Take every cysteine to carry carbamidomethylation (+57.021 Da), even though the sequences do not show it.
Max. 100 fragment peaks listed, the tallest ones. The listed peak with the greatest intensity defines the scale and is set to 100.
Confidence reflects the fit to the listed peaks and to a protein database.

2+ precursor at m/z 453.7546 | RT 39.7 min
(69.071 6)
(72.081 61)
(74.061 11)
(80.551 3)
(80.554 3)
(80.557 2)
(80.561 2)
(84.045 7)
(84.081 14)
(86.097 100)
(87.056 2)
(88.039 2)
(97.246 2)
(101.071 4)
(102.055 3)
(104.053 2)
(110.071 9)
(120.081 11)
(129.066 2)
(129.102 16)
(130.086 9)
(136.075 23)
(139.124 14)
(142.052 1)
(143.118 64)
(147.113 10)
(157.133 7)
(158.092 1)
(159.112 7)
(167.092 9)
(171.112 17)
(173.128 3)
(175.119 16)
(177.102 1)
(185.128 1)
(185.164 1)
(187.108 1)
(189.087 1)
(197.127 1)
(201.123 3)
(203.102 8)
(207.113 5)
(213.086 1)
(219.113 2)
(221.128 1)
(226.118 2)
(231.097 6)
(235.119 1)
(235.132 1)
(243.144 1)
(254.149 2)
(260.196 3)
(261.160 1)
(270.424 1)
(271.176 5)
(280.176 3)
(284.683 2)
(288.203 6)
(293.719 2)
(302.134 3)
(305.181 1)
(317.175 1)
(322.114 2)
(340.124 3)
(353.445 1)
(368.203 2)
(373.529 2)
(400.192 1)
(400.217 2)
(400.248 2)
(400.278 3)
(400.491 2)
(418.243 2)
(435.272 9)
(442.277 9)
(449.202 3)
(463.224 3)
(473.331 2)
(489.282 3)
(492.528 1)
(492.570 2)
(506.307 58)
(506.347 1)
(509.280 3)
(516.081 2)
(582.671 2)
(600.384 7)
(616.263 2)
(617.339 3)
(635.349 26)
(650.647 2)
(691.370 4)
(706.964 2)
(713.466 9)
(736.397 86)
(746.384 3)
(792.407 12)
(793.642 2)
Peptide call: AVTEAFIR (confidence 0.99)
PTMs: none; Formula: C41H67N11O12; Theoretical neutral mass: 905.4971 Da; Precursor error: -2.7 ppm; Cleavages seen: 6 of 7; Protein: Valine--tRNA ligase (A0A3Q0KJL0); Location: 222-229; Order taken from the database: A1-V2
Fragment annotation: Imm-V at 72.081 | Imm-T at 74.061 | Imm-E-H2O at 84.045 | Imm-L/I at 86.097 | Imm-E at 102.055 | Imm-F at 120.081 | a2 at 143.118 | y1-NH3 at 158.092 | b2 at 171.112 | int. VT-CO at 173.128 | y1 at 175.119 | int. VT at 201.123 | int. TE-CO at 203.102 | int. TE-H2O at 213.086 | int. AF at 219.113 | int. TE at 231.097 | b3-H2O at 254.149 | int. FI at 261.160 | y2-NH3 at 271.176 | y2 at 288.203 | int. TEA at 302.134 | y3 at 435.272 | int. TEAF at 449.202 | y4-NH3 at 489.282 | y4 at 506.307 | y5-H2O at 617.339 | y5 at 635.349 | y6 at 736.397

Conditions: The biological material was derived from Schistosoma mansoni. Recorded for this sample: material: esophageal fragment of adult worm; time: adult, 45 days after mouse infection. The digest was prepared with trypsin. MS instrument: Q Exactive HF.